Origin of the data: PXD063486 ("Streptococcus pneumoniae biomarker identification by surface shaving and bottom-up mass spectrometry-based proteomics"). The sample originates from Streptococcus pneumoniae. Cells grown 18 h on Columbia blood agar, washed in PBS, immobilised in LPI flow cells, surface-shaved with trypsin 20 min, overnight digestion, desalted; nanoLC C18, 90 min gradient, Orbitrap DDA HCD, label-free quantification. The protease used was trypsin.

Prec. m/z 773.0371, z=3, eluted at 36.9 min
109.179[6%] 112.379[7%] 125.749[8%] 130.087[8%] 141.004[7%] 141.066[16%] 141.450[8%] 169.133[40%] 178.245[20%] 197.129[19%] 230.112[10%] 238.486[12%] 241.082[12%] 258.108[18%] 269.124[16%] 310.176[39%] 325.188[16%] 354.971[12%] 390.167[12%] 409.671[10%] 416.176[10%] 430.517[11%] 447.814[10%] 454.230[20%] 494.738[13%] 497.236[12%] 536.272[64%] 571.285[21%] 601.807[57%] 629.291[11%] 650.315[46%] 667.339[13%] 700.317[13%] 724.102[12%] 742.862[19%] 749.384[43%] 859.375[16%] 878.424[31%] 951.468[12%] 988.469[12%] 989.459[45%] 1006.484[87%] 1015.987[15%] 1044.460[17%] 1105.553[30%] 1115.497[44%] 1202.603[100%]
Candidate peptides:
#1 GTQEEGKEGQAPVQEVNPEYK, almost certain
Mods: none | Molecular formula: C98H153N27O38 | Calculated mass: 2316.0870 Da | Share of listed intensity explained: 81% | Backbone bonds with an ion: 12 of 20 | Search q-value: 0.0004 | From protein: Zinc metalloprotease ZmpB (zmpB, Q8DQN5) | Organism: Streptococcus pneumoniae | Order taken from the database: G1-Q3, E5-E8, G9-Q10, P18-E19, Y20-K21
Matched peaks:
y2: 310.18
y4: 536.27
y5: 650.32
y6: 749.38
y7: 878.42
y8: 1006.48
y9: 1105.55
y10: 1202.60
y10^2+: 601.81
y17^2+: 951.47
y18^2+: 1015.99
b4: 416.18
b8: 859.38
b10: 1044.46
b11: 1115.50
y1-NH3: 130.09
y8-H2O: 988.47
y8-NH3: 989.46
y8-H2O^2+: 494.74
b2-H2O: 141.07
b3-H2O: 269.12
int PV-CO: 169.13
int PV: 197.13
int TQ: 230.11
int QE: 258.11
int PVQ: 325.19
int PEY: 390.17
int PVQE: 454.23
int PVQEVN: 667.34